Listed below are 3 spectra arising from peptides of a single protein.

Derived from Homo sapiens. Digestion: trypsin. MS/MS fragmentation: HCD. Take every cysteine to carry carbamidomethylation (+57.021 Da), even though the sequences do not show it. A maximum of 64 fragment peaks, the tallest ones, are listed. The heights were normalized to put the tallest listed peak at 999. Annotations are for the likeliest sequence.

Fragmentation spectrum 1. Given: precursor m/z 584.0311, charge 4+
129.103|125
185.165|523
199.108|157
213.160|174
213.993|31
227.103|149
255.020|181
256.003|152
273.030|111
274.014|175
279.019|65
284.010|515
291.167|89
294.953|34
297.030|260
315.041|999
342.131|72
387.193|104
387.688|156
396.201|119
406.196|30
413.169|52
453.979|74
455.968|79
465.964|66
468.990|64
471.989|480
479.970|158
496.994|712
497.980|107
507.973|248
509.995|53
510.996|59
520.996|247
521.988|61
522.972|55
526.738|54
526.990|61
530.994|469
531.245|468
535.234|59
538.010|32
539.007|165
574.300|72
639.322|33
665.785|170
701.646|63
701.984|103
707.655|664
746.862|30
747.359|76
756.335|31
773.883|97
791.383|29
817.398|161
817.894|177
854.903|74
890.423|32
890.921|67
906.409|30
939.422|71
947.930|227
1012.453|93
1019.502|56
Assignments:
291.167,y3 +GSK
406.196,y4 +D
535.234,y5 +E
791.383,y7 +QK
396.201,y7++
906.409,y8 +D
1019.502,y9 +L
574.300,y10++ +K
746.862,y13++ +SEE
854.903,y15++ +SE
890.423,y16++ +A
947.930,y17++ +D
1012.453,y18++ +E
707.655,y19+++ +P
530.994,y19++++
213.160,b2 +VI
129.103,y1-H2O
387.193,y7-H2O++
387.688,y7-NH3++
939.422,y17-NH3++
890.921,b16-H2O++
185.165,a2
342.131,internal PED
413.169,internal PEDA
531.245,y19++++ iso1
Plausible peptides:
1) VIPEDASESEEKLDQKEDGSK: 99%

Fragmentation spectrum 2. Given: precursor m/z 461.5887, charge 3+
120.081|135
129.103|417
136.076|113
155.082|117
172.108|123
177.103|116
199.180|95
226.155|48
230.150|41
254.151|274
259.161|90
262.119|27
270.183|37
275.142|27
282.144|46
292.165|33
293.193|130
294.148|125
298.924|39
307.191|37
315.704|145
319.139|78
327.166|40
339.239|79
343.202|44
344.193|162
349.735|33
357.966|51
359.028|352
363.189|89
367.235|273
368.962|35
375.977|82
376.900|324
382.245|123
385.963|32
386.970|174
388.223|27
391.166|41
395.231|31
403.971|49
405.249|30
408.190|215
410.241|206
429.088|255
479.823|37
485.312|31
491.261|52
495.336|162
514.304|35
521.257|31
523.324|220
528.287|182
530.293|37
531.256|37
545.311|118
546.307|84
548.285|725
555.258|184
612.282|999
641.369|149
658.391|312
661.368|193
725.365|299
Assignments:
294.148,y2 +M[Oxidation]K
408.190,y3 +N
555.258,y4 +F
612.282,y5 +G
725.365,y6 +L
363.189,y6++
546.307,y10++
292.165,b2 +YK
545.311,b5 +PGV
658.391,b6 +L
129.103,y1-H2O
230.150,y2-CH4SO
344.193,y3-CH4SO
391.166,y3-NH3
491.261,y4-CH4SO
548.285,y5-CH4SO
661.368,y6-CH4SO
514.304,y10-CH4SO++
275.142,b2-NH3
528.287,b5-NH3
641.369,b6-NH3
254.151,internal PGV
270.183,internal GVL
319.139,internal GFN
367.235,internal PGVL
382.245,internal KPGV
120.081,Imm-F
136.076,Imm-Y
Plausible peptides:
1) YKPGVLLGFNM[Oxidation]K: 99%

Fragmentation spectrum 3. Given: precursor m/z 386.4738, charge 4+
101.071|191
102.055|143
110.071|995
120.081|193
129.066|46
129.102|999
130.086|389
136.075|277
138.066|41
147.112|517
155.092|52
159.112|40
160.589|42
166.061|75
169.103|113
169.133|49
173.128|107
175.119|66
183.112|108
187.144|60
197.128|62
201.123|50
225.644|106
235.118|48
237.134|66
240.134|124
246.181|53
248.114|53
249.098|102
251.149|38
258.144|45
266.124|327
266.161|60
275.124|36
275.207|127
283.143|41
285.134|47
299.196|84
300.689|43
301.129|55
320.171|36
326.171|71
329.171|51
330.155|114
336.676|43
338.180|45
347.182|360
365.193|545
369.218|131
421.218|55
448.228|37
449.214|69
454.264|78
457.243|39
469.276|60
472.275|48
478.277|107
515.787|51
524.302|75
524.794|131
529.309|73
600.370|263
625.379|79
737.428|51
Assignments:
147.112,y1 +K
275.207,y2 +K
600.370,y5 +PVE
300.689,y5++
737.428,y6 +H
369.218,y6++
469.276,y8++ +TV
266.124,b2 +HQ
365.193,b3 +V
478.277,b4 +I
129.102,y1-H2O
130.086,y1-NH3
524.302,y9-H2O++
524.794,y9-NH3++
248.114,b2-H2O
249.098,b2-NH3
347.182,b3-H2O
169.133,internal PV-CO
173.128,internal TV-CO
183.112,internal TV-H2O
197.128,internal PV
201.123,internal TV
235.118,internal HP
237.134,internal VH
240.134,internal EK-H2O
258.144,internal EK
320.171,internal TVH-H2O
326.171,internal PVE
338.180,internal TVH
454.264,internal PVEK
101.071,Imm-Q
102.055,Imm-E
110.071,Imm-H
Plausible peptides:
1) HQVIQTVHPVEKK: 99%

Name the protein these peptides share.
Activity-dependent neuroprotector homeobox protein (ADNP, Q9H2P0).

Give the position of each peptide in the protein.
HQVIQTVHPVEKK (647-659), YKPGVLLGFNMK (818-829), VIPEDASESEEKLDQKEDGSK (915-935).

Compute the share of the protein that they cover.
Covered residues: 46/1102 (4%).